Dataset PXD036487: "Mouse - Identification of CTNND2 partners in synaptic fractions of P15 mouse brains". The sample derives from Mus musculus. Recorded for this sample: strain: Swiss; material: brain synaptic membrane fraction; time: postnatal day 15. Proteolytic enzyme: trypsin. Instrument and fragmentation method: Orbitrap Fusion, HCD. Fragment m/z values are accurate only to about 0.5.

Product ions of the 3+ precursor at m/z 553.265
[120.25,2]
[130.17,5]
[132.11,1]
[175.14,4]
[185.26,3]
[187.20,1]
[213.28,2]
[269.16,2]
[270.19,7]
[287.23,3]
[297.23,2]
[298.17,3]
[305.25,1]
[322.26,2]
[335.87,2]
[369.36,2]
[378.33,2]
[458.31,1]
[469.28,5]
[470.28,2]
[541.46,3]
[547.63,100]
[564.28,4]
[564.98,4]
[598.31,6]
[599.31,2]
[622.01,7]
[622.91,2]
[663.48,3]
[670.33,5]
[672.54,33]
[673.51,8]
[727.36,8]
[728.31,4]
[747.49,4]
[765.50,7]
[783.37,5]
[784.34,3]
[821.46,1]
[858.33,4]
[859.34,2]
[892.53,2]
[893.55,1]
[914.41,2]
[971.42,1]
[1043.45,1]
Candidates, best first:
- QWTDRIMEEFFR - almost certain, 99%
Monoisotopic mass: 1656.7719 Da
Share of listed intensity explained: 77%
Bonds covered: 10 of 11
Species: Mus musculus
Order taken from the database: R5-I6
What each peak is: 175.14 [y1 +R] | 322.26 [y2 +F] | 469.28 [y3 +F] | 598.31 [y4 +E] | 727.36 [y5 +E] | 858.33 [y6 +M] | 564.28 [y8^2 +RI] | 622.01 [y9^2 +D] | 672.54 [y10^2 +T] | 765.50 [y11^2 +W] | 663.48 [y10-H2O^2] | 298.17 [b2-NH3] | 670.33 [b5-NH3] | 783.37 [b6-NH3] | 287.23 [a2] | 547.63 [precursor-H2O^3] | 470.28 [y3 iso1] | 599.31 [y4 iso1] | 728.31 [y5 iso1] | 784.34 [b6-NH3 iso1] | 859.34 [y6 iso1]